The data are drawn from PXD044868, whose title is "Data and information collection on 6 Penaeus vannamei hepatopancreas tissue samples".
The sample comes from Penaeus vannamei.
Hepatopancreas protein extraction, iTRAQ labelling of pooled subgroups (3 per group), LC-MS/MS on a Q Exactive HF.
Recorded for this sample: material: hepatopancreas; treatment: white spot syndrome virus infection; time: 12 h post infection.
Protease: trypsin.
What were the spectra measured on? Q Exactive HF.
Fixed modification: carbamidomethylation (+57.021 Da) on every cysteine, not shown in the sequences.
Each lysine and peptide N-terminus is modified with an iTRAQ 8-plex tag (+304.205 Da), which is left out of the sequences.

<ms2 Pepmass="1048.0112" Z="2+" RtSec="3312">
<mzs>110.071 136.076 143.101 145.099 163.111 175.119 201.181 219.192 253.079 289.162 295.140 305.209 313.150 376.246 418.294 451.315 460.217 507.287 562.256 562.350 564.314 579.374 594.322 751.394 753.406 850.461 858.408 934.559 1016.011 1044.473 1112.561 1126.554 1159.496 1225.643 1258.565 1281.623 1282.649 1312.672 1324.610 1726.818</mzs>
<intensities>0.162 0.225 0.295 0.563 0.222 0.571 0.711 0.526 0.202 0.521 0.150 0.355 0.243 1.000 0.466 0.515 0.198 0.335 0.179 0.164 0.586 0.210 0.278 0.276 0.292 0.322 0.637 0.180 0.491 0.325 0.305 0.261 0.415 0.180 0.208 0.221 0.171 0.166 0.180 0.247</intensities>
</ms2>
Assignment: AMSIM(+15.99)N(+0.98)SFVNDIFER, weak; or AMSIM(+15.99)NSFVNDIFER isolated at M+1, very weak
Observed mass: 2094.008 Da
Peak labels under the best match:
ion	m/z
y1	175.119
y4	564.314
y9	1126.554
b1	376.246
b2	507.287
b3	594.322
y11-CH4SO	1324.610
precursor-CH4SO²⁺	1016.011